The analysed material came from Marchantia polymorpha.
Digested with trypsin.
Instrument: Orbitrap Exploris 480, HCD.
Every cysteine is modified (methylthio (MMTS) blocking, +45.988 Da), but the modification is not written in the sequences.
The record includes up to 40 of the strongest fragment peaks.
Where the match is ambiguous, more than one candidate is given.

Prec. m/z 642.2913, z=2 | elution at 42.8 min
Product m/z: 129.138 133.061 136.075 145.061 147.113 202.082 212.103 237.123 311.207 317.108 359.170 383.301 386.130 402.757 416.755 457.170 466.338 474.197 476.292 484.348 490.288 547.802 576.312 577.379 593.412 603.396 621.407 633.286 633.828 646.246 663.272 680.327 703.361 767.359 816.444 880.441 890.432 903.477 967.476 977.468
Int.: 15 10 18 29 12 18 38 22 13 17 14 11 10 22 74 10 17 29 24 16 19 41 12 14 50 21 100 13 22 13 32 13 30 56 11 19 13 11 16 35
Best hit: SGGDSLSDM[Oxidation]SALK
Estimated confidence: 0.99
Modifications: oxidation on M9 | Molecular formula: C50H86N14O23S | Calculated monoisotopic mass: 1282.5711 Da | Precursor mass error: -2.4 ppm | Explained intensity: 26% | Bond coverage: 7 of 12 | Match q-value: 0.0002 | Taxon: Marchantia polymorpha | Measured neutral mass: 1282.568 Da
Annotated peaks: 147.113 -> y1 | 680.327 -> y6 | 767.359 -> y7 | 880.441 -> y8 | 967.476 -> y9 | 145.061 -> b2 | 202.082 -> b3 | 317.108 -> b4 | 703.361 -> y7-CH4SO | 816.444 -> y8-CH4SO | 903.477 -> y9-CH4SO | 386.130 -> b5-H2O | 633.286 -> prec-H2O 2+